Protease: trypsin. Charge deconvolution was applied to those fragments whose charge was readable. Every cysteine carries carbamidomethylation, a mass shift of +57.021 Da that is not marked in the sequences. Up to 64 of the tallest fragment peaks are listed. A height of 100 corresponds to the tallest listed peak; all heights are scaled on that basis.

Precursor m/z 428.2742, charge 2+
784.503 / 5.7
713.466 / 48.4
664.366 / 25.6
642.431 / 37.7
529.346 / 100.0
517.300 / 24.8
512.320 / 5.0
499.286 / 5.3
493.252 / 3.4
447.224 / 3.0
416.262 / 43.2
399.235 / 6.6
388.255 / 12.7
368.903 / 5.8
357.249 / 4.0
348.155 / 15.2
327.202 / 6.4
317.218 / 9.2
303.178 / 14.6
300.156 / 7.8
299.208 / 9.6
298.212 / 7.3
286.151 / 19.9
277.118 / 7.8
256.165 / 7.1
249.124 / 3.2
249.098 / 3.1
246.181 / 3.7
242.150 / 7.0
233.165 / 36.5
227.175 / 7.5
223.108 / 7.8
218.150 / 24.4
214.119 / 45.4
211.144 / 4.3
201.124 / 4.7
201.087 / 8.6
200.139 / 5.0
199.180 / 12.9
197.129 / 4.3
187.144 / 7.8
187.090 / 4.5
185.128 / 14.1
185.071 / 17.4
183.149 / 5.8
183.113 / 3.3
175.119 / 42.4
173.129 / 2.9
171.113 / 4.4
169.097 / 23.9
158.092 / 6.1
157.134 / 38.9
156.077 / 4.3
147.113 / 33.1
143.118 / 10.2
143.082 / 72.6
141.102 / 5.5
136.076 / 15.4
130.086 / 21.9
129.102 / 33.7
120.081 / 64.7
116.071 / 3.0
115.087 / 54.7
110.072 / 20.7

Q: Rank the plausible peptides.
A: AAAILIQR
Posterior probability: 90%
Close rivals: AAAILLQR (5%)
Mass alone cannot separate the I and L versions.

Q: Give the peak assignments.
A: 175.119 [y1 +R], 303.178 [y2 +Q], 416.262 [y3 +I], 529.346 [y4 +L], 642.431 [y5 +I], 713.466 [y6 +A], 784.503 [y7 +A], 143.082 [b2 +AA], 214.119 [b3 +A], 327.202 [b4 +I], 158.092 [y1-NH3], 286.151 [y2-NH3], 399.235 [y3-NH3], 512.320 [y4-NH3], 115.087 [a2], 299.208 [a4], 157.134 [int AI-CO], 185.128 [int AI], 199.180 [int IL-CO], 227.175 [int IL], 242.150 [int IQ], 256.165 [int AAI], 298.212 [int AIL]